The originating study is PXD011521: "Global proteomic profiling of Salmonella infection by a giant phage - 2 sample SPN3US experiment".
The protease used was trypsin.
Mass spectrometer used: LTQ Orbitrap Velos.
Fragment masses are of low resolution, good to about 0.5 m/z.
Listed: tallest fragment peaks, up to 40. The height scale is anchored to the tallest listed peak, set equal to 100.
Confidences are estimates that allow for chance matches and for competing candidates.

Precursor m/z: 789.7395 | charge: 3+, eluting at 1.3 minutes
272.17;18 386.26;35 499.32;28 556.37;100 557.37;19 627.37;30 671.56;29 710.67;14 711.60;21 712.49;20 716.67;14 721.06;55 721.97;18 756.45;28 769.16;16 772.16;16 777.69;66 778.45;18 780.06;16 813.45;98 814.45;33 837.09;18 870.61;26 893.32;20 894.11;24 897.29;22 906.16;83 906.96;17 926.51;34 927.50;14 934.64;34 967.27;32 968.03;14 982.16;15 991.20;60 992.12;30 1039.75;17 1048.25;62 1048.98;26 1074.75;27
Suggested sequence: KAKDPSWLNSEPAELAMNIPR
Conf.: 90%
Competing matches: QGFELDATHGTAIVLGEAGINPR via the M+1 peak, 5%
The evidence is split between these peptides.
Chemical formula: C104H167N29O32S
Precursor mass error: -3.6 ppm
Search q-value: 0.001
Residues whose order the peaks leave open: K1-S6, N9-E11, P12-E14, L15-M17, N18-I19, P20-R21
Ions assigned (top candidate):
272.17 → y2
499.32 → y4
814.45 → y7
556.37 → y10^2+
627.37 → b6
813.45 → b7
926.51 → b8
1048.98 → b19^2+
1039.75 → b19-H2O^2+
777.69 → b14^2+ or y14^2+
927.50 → b8 isotope